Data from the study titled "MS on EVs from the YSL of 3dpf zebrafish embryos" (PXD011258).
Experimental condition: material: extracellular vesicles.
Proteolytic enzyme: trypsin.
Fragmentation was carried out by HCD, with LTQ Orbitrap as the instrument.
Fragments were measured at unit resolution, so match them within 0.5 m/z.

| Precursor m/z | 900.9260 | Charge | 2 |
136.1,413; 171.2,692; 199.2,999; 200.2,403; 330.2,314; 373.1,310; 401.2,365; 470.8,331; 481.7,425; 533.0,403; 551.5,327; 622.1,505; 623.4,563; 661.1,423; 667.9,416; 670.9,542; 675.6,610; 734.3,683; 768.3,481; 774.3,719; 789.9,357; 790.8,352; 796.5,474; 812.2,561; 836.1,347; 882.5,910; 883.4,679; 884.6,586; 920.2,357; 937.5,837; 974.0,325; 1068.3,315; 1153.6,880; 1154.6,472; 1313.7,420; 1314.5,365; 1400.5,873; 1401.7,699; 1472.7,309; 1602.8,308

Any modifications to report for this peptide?
Yes. Reportable: carbamidomethylation on C6.

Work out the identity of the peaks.
* 199.2 = b2
* 1153.6 = y9
* 1400.5 = y11
* 937.5 = y7
* 774.3 = y6
* 1401.7 = y11 M+1
* 171.2 = a2
* 1154.6 = y9 M+1
* 661.1 = y5
* 1313.7 = y10
* 136.1 = Imm-Y
* 533.0 = y4
* 1314.5 = y10 M+1
* 401.2 = b4
* 330.2 = b3
* 1602.8 = y13

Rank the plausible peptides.
VVMASC(+57.02)SEYIQNMLR
How sure: 99%

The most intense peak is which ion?
That peak, m/z 199.2, is b2: the first 2 residues (VV), charge 1+.

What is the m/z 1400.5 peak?
m/z 1400.5 is assigned as y11, that is, the last 11 residues (SCSEYIQNMLR), charge 1+.